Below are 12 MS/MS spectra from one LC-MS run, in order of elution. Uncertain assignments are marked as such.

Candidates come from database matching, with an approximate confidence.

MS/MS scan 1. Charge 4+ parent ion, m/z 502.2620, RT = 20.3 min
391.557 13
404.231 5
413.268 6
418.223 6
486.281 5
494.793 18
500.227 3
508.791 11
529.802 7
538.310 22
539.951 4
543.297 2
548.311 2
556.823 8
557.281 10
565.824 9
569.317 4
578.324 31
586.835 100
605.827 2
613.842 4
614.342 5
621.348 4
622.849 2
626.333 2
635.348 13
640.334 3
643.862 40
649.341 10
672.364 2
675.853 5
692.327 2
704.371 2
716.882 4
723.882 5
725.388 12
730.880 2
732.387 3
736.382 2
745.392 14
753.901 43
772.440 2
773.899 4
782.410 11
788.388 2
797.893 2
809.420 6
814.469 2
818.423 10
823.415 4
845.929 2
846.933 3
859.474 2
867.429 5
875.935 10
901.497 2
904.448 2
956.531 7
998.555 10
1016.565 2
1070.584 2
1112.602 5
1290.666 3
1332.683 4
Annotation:
mz,ion
413.27,y7^2+
494.79,y8^2+
538.31,y9^2+
586.84,y10^2+
391.56,y10^3+
643.86,y11^2+
725.39,y12^2+
753.90,y13^2+
818.42,y14^2+
875.94,y15^2+
486.28,y8-NH3^2+
529.80,y9-NH3^2+
578.32,y10-NH3^2+
635.35,y11-NH3^2+
716.88,y12-NH3^2+
745.39,y13-NH3^2+
809.42,y14-H2O^2+
867.43,y15-NH3^2+
Best match: [Carbamidomethyl]-VVDEGYNPSYGARPLRR 55%; alternatively VVD[Carbamidomethyl]EGYNPSYGARPLRR 10%; alternatively VVDE[Carbamidomethyl]GYNPSYGARPLRR 10%
Observed mass: 2005.019 Da

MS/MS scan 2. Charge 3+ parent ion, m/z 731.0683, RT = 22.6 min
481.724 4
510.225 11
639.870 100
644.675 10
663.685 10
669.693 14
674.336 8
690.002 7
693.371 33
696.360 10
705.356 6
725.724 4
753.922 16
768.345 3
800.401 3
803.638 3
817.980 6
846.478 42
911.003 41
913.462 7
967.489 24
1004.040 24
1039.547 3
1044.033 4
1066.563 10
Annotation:
mz,ion
639.87,y11^2+
753.92,y13^2+
817.98,y14^2+
846.48,y15^2+
911.00,y16^2+
1004.04,y17^2+
669.69,y17^3+
1039.55,y18^2+
693.37,y18^3+
913.46,b8
Best match: LAE[Carbamidomethyl]EGKLDPVVGRQPQIER 40%
Observed mass: 2190.183 Da

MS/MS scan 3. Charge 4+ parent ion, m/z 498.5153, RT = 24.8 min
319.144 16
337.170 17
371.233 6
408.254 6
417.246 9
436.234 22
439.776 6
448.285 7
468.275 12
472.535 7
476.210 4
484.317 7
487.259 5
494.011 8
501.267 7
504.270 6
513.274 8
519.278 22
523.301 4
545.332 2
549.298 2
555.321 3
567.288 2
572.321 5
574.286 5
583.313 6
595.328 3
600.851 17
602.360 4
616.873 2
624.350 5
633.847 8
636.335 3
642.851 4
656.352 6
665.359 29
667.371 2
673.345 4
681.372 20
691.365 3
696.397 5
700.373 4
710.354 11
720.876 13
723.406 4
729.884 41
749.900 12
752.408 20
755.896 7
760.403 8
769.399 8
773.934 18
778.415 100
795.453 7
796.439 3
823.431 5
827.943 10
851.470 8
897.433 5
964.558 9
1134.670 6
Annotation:
mz,ion
417.25,y3
602.36,y4
665.36,y10^2+
729.88,y11^2+
778.42,y12^2+
519.28,y12^3+
827.94,y13^2+
436.23,b4
574.29,b10^2+
656.35,y10-H2O^2+
720.88,y11-H2O^2+
769.40,y12-H2O^2+
494.01,parent-H2O^4+
Best match: HAQVPEEARELEK[Carbamidomethyl]ELR 35%
Observed mass: 1990.032 Da

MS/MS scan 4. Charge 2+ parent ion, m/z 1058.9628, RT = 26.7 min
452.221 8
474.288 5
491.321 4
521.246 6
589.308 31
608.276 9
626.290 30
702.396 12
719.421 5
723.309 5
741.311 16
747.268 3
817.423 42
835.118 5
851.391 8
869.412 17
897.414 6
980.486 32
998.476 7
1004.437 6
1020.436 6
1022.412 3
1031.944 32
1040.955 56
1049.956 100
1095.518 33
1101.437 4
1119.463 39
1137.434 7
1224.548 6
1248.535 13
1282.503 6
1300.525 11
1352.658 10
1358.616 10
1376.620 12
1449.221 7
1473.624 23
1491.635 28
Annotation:
mz,ion
452.22,y3
626.29,y5
741.31,y6
869.41,y7
1022.41,y8
1137.43,y9
1300.53,y10
474.29,b4
589.31,b5
702.40,b6
817.42,b7
980.49,b8
1095.52,b9
1248.54,b10
1376.62,b11
1491.64,b12
521.25,y4-H2O
608.28,y5-H2O
723.31,y6-H2O
851.39,y7-H2O
1282.50,y10-H2O
1358.62,b11-H2O
1473.62,b12-H2O
1049.96,parent-H2O^2+
Best match: RIGFDLDYDEKDSSYNR and an aluminium ion in place of three protons (+23.958 Da), position not fixed by the fragments 90%
Observed mass: 2115.911 Da

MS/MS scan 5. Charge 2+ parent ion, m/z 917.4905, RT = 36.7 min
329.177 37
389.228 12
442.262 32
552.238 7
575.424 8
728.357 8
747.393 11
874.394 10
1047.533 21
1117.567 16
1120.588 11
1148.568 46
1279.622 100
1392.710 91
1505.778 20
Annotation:
mz,ion
747.39,y7
1047.53,y10
1148.57,y11
1279.62,y12
1392.71,y13
1505.78,y14
329.18,b3
442.26,b4
Best match: NTLLIMTSNVGS[Formyl]SVIEK 15%; alternatively NTLLIMTSNVGSS[Formyl]VIEK 15%
Observed mass: 1832.966 Da

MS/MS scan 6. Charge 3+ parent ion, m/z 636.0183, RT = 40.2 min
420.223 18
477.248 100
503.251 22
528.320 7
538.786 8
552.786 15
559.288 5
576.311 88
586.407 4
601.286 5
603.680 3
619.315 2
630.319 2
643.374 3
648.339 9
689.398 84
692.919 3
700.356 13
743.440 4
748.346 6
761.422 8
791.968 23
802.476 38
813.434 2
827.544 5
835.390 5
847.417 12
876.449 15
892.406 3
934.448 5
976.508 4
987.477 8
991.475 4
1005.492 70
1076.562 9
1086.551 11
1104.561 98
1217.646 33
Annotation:
mz,ion
420.22,y4
477.25,y5
576.31,y6
689.40,y7
802.48,y8
648.34,b5
761.42,b6
876.45,b7
1005.49,b8
503.25,b8^2+
1104.56,b9
552.79,b9^2+
1217.65,b10
559.29,y6-NH3
987.48,b8-H2O
1086.55,b9-H2O
1076.56,a9
Best match: LSFK[Carbamidomethyl]DIDEVILVGGSTR 45%; alternatively [Carbamidomethyl]-LSFKDIDEVILVGGSTR 15%; alternatively LSFKD[Carbamidomethyl]IDEVILVGGSTR 10%
Observed mass: 1905.033 Da

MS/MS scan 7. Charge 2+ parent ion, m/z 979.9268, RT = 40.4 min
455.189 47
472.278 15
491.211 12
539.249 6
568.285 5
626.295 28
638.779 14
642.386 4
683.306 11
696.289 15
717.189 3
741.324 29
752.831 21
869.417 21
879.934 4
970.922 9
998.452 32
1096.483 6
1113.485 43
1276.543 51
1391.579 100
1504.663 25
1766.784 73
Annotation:
mz,ion
539.25,y4
626.30,y5
741.32,y6
869.42,y7
998.45,y8
1113.49,y9
1276.54,y10
638.78,y10^2+
1391.58,y11
696.29,y11^2+
1504.66,y12
752.83,y12^2+
455.19,b4
568.29,b5
683.31,b6
491.21,y8-NH3^2+
970.92,parent-H2O^2+
Best match: IGFDLDYDEKDSSYNR and a sodium ion in place of a proton (+21.982 Da), position not fixed by the fragments 90%
Observed mass: 1957.839 Da

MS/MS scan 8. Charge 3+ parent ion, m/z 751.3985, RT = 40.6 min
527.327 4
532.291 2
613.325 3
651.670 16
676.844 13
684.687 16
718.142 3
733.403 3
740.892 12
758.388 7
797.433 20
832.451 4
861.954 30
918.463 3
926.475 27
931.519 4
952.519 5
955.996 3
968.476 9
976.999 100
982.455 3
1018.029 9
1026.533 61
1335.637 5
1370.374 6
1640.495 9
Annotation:
mz,ion
532.29,y4
758.39,y6
676.84,y10^2+
740.89,y11^2+
797.43,y12^2+
861.95,y13^2+
926.48,y14^2+
977.00,y15^2+
651.67,y15^3+
1026.53,y16^2+
1018.03,y16-NH3^2+
Best match: SLVTEELKQYFRPEFLN[Ammonia-loss]R 70%
Observed mass: 2251.174 Da

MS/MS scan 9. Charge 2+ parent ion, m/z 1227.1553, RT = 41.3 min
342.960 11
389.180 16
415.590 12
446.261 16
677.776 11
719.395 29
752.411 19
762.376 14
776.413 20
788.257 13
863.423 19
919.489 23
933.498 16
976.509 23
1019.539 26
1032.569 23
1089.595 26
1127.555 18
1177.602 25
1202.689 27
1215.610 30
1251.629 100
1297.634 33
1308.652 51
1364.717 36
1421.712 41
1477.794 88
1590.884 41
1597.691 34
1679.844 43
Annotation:
mz,ion
719.40,y7
1019.54,y10
1251.63,y12
1364.72,y13
1477.79,y14
1590.88,y15
762.38,b6
863.42,b7
976.51,b8
1089.60,b9
1202.69,b10
Best match: TVDFK[Carbamidomethyl]NTLLIMTSNVGSSVIEK 25%; alternatively TVD[Carbamidomethyl]FKNTLLIMTSNVGSSVIEK 5%
Observed mass: 2452.296 Da

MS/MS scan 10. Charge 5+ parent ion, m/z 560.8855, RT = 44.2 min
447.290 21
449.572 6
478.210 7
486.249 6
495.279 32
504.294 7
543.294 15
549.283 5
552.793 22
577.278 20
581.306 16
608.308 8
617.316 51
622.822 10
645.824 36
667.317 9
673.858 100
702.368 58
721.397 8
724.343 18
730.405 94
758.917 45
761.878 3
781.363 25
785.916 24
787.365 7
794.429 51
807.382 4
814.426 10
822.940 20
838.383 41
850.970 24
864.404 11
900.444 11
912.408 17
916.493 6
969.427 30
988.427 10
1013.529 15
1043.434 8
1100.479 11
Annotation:
mz,ion
495.28,y9^2+
552.79,y10^2+
617.32,y11^2+
673.86,y12^2+
449.57,y12^3+
730.41,y13^2+
794.43,y14^2+
850.97,y15^2+
916.49,y16^2+
478.21,b4
577.28,b5
724.34,b6
838.38,b7
969.43,b8
1100.48,b9
608.31,y11-H2O^2+
721.40,y13-H2O^2+
785.92,y14-NH3^2+
549.28,a5
Best match: [Carbamidomethyl]-AHPDVFNMMLQILEDGRLTDSKGR 35%; alternatively AH[Carbamidomethyl]PDVFNMMLQILEDGRLTDSKGR 20%; alternatively AHPD[Carbamidomethyl]VFNMMLQILEDGRLTDSKGR 10%
Observed mass: 2799.391 Da

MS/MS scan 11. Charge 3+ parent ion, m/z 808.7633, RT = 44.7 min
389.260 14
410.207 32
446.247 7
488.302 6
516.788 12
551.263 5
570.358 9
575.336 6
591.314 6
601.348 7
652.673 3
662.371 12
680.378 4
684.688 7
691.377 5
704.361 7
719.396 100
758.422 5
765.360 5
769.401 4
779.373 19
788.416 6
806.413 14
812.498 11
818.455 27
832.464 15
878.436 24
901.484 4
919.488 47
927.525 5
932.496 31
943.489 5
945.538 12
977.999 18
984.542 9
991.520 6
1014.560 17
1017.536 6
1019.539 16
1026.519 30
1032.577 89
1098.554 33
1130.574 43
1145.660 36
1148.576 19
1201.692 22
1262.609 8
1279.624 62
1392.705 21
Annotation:
mz,ion
488.30,y4
575.34,y5
662.37,y6
719.40,y7
818.46,y8
932.50,y9
1019.54,y10
1148.58,y11
1279.62,y12
1392.71,y13
591.31,b5
806.41,b7
919.49,b8
1032.58,b9
516.79,b9^2+
1145.66,b10
1130.57,y11-H2O
1262.61,y12-NH3
901.48,b8-H2O
1014.56,b9-H2O
Best match: TVDFKNTLLIMT[Formyl]SNVGSSVIEK 85%
Elemental formula: C106H178N26O36S
Calculated monoisotopic mass: 2423.2618 Da
Error: +2.6 ppm
Observed mass: 2423.268 Da
Order taken from the database: T1-K5, N6-T7, V19-K22

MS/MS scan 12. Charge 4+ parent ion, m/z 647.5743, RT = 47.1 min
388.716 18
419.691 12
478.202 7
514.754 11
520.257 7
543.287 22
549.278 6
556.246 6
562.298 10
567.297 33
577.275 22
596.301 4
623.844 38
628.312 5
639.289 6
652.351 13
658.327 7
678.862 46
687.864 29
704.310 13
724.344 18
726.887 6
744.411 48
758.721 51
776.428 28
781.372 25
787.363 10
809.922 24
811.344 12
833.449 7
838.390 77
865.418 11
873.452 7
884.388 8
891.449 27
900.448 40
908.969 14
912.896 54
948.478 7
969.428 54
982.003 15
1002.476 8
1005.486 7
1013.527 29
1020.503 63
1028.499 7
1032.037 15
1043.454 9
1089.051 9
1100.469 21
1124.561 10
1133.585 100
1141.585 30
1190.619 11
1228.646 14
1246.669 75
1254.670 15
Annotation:
mz,ion
776.43,y7
388.72,y7^2+
891.45,y8
1020.50,y9
1133.59,y10
567.30,y10^2+
1246.67,y11
623.84,y11^2+
687.86,y12^2+
744.41,y13^2+
809.92,y14^2+
478.20,b4
577.28,b5
724.34,b6
838.39,b7
419.69,b7^2+
969.43,b8
1100.47,b9
873.45,y8-H2O
1002.48,y9-H2O
1228.65,y11-H2O
678.86,y12-H2O^2+
549.28,a5
704.31,PDVFNM internal
Best match: AH[Carbamidomethyl]PDVFNMMLQILEDGRLTDSK 40%; alternatively AHPD[Carbamidomethyl]VFNMMLQILEDGRLTDSK 20%; alternatively [Carbamidomethyl]-AHPDVFNMMLQILEDGRLTDSK 5%
Observed mass: 2586.268 Da

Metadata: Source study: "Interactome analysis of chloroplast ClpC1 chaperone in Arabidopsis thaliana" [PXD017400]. organism=Arabidopsis thaliana. Sample details: material: rosette leaf, StrepTactin affinity eluate. Peptides were generated by digestion with trypsin. Recorded on Q Exactive.